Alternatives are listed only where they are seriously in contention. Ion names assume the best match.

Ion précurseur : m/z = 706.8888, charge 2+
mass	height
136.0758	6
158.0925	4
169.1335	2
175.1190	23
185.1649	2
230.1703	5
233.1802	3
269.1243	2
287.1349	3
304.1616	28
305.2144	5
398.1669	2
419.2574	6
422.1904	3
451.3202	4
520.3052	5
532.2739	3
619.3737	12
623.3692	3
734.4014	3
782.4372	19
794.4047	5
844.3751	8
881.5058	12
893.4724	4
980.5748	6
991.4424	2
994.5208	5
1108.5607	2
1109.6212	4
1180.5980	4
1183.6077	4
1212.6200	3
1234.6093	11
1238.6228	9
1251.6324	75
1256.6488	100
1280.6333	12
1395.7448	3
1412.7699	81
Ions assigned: 175.1190 = y(1) +R, 304.1616 = y(2) +E, 532.2739 = y(4) +VE, 794.4047 = y(6) +YV, 893.4724 = y(7) +V, 994.5208 = y(8) +T, 419.2574 = b(1) +(tmtpro)-N, 520.3052 = b(2) +T, 619.3737 = b(3) +V, 782.4372 = b(4) +Y, 881.5058 = b(5) +V, 980.5748 = b(6) +V, 1109.6212 = b(7) +E, 158.0925 = y(1)-NH3, 287.1349 = y(2)-NH3, 1412.7699 = precursor, 136.0758 = Y immonium, 305.2144 = tag ion
Peptide candidates:
1. (tmtpro)-NTVYVVEER | 0.99
Chemical formula: C56[13C]7H102N14[15N]2O20 | Explained intensity: 47% | Cleavages seen: 8 of 8 | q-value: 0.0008 | Order not fixed by the main ion series: none

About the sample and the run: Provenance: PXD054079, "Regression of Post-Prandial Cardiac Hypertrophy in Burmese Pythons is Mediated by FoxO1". The sample was obtained from Python bivittatus. Protease: trypsin. Spectrometer: Q Exactive HF-X. Multiply charged fragments may be listed at their singly charged m/z, since the data were charge-deconvoluted.